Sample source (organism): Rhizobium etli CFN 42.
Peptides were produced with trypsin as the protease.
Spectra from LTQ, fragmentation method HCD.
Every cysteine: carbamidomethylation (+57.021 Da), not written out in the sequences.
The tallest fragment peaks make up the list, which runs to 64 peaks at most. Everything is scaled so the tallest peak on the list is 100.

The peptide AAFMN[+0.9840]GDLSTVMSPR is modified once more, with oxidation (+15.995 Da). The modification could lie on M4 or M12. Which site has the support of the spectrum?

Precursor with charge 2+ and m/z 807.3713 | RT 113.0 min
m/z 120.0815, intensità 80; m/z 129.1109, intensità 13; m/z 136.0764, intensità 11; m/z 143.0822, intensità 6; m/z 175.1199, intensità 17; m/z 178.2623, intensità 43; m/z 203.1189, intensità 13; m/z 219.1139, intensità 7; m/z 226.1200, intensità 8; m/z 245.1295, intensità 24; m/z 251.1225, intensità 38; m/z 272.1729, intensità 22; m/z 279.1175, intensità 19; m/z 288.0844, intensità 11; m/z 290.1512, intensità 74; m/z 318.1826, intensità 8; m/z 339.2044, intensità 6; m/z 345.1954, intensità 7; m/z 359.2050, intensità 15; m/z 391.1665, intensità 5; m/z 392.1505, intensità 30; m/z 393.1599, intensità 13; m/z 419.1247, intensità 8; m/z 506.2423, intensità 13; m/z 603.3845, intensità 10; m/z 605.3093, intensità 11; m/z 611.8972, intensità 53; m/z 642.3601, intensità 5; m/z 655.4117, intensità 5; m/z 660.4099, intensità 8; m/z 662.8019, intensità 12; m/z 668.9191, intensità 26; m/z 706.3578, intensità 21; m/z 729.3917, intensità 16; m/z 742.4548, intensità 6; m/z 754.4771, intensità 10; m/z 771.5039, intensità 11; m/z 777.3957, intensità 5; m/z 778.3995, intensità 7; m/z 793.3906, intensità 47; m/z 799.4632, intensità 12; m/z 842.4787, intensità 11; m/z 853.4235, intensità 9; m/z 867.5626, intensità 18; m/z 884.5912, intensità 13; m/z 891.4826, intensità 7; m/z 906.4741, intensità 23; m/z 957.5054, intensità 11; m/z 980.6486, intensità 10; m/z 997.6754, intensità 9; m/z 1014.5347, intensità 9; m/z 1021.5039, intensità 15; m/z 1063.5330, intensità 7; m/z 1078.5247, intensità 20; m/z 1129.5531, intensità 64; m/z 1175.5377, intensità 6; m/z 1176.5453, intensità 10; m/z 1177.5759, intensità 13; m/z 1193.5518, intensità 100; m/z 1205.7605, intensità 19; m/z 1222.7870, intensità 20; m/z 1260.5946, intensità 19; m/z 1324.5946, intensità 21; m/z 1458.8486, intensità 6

A modification at M12 accounts for y7+ at 793.3906, y8+ at 906.4741 and y11+ at 1193.5518, whereas one at M4 does not. Site = M12; peptide = AAFMN[+0.9840]GDLSTVM[+15.9949]SPR.

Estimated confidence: very strong, 99%
Matched peaks: immonium F (120.0815), b2+ (143.0822), y1+ (175.1199), int AF (219.1139), int FM-CO (251.1225), y2+ (272.1729), int FM (279.1175), int N[+0.9840]GD (288.0844), b3+ (290.1512), y3+ (359.2050), int MN[+0.9840]GD (419.1247), y4+ (506.2423), y5+ (605.3093), y6-CH4SO+ (642.3601), y12++ (662.8019), y6+ (706.3578), y7-CH4SO+ (729.3917), y7+ (793.3906), y8-CH4SO+ (842.4787), y8+ (906.4741), y9-CH4SO+ (957.5054), y9+ (1021.5039), y10+ (1078.5247), y11-CH4SO+ (1129.5531), y11-H2O+ (1175.5377), y11+ (1193.5518), y12-CH4SO+ (1260.5946), y12+ (1324.5946)